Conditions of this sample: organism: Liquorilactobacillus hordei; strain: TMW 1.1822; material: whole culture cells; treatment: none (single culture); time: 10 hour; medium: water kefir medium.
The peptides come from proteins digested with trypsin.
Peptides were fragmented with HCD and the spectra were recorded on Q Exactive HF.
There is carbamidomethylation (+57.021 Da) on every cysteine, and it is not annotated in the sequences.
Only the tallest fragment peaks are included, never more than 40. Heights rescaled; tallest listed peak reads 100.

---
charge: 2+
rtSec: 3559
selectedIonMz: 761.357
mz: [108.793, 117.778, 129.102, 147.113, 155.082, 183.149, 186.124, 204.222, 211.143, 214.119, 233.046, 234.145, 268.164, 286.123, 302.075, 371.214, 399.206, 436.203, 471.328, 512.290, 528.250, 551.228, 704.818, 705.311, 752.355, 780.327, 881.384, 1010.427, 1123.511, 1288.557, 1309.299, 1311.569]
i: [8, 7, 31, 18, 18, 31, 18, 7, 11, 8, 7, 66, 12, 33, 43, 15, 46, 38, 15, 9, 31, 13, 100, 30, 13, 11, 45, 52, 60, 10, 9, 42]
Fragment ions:
- y1 +K, 147.11
- y2 +S, 234.15
- y4 +SD, 436.20
- y5 +D, 551.23
- y7 +TQ, 780.33
- y8 +T, 881.38
- y9 +E, 1010.43
- y10 +L, 1123.51
- y12 +GM, 1311.57
- y13++ +P, 704.82
- b2 +LP, 211.14
- b3 +G, 268.16
- b4 +M, 399.21
- b5 +L, 512.29
- b12, 1288.56
- y1-H2O, 129.10
- a2, 183.15
- p-H2O++, 752.36
- int PG, 155.08
- int PGM, 286.12
- int PGMLE, 528.25
Proposed peptides:
#1 LPGMLETTQDSDSK (99%)
PTMs: none; Theoretical neutral mass: 1520.7028 Da; Backbone bonds with an ion: 11 of 13; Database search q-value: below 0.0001; Protein: Phage protein (BSQ49_04965, A0A3S6QTJ8); Location: 71-84; Measured neutral mass: 1520.699 Da; Residues the ladder does not order: T8-Q9, S11-D12